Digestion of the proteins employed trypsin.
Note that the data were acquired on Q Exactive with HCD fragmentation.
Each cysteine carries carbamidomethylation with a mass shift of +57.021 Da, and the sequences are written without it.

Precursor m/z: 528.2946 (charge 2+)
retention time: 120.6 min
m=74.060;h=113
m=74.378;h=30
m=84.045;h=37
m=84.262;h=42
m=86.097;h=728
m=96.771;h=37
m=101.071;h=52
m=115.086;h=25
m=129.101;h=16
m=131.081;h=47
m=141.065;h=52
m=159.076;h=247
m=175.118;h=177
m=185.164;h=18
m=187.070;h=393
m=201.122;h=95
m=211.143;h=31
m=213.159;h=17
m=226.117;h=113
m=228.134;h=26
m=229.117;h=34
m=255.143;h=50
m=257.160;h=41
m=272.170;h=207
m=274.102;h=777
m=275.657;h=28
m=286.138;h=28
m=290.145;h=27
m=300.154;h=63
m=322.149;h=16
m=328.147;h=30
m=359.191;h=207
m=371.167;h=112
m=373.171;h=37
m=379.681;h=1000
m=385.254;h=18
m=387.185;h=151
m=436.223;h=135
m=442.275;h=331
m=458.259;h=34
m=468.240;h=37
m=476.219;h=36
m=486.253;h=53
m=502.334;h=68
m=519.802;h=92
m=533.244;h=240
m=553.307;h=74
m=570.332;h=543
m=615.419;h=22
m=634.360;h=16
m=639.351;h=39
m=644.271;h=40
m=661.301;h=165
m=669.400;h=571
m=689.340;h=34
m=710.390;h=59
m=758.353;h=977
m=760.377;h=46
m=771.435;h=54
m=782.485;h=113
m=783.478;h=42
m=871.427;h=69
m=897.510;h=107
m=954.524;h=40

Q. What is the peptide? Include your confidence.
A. TGDIVQGLPR - 99%

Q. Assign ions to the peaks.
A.
274.102  b3
86.097  imm L/I
669.400  y6
570.332  y5
442.275  y4
159.076  b2
272.170  y2
359.191  a4
175.118  y1
387.185  b4
74.060  a1
782.485  y7
897.510  y8
201.122  DI-28 internal
553.307  y5-17
486.253  b5
141.065  b2-18
101.071  imm Q
255.143  y2-17
131.081  a2
954.524  y9
468.240  b5-18
84.045  imm Q-17
458.259  a5
229.117  DI internal
211.143  LP internal
286.138  GDI internal
228.134  VQ internal
185.164  IV-28 internal
385.254  y3
213.159  IV internal

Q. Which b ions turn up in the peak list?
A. b2, b3, b4 and b5.

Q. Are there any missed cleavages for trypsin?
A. No missed cleavages.

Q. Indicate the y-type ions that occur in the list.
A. y1, y2, y3, y4, y5, y6, y7, y8 and y9.

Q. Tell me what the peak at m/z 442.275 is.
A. m/z 442.275 is identified as y4, representing the last 4 residues (GLPR), charge 1+.